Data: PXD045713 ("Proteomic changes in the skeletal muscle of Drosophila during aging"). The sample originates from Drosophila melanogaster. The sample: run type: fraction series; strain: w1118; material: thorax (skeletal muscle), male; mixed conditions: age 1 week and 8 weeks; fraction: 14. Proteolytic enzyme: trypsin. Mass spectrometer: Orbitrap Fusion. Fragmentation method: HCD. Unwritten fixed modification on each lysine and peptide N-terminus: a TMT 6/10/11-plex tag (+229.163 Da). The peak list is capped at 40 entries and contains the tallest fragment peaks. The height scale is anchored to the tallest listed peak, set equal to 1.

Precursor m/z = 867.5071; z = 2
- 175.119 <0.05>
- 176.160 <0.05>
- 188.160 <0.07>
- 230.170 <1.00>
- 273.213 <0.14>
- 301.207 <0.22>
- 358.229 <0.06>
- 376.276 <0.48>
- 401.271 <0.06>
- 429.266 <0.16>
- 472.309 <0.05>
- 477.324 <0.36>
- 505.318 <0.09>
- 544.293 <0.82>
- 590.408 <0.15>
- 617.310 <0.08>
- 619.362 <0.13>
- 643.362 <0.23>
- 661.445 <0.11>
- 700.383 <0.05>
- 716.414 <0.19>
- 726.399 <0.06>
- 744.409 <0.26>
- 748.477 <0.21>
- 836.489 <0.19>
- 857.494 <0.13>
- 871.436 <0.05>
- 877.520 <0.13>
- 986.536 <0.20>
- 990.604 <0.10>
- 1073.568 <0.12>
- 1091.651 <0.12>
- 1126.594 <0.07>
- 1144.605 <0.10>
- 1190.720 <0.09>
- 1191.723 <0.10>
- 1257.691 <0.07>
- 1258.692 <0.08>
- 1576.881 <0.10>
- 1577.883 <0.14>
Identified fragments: 230.170 -> cleaved tag, 273.213 -> a1, 301.207 -> b1, 376.276 -> y1, 401.271 -> a2, 429.266 -> b2, 477.324 -> y2, 544.293 -> b3, 590.408 -> y3, 643.362 -> b4, 661.445 -> y4, 716.414 -> a5, 726.399 -> b5-H2O, 744.409 -> b5, 748.477 -> y5, 857.494 -> b6, 877.520 -> y6, 986.536 -> b7, 990.604 -> y7, 1073.568 -> b8, 1091.651 -> y8, 1126.594 -> b9-H2O, 1144.605 -> b9, 1190.720 -> y9, 1191.723 -> y9 isotope, 1257.691 -> b10, 1258.692 -> b10 isotope
Likeliest peptide: AQDVTLESAITK (firm)
Modified residues: only the fixed ones | Calculated monoisotopic mass: 1732.9977 Da | Precursor error: +1.1 ppm | Matched intensity: 84% | Bonds covered: 11 of 11 | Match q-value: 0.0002 | Protein: Complex I assembly factor Egm, mitochondrial (Egm, Q5U117) | Residues: 392-403 | Order taken from the database: none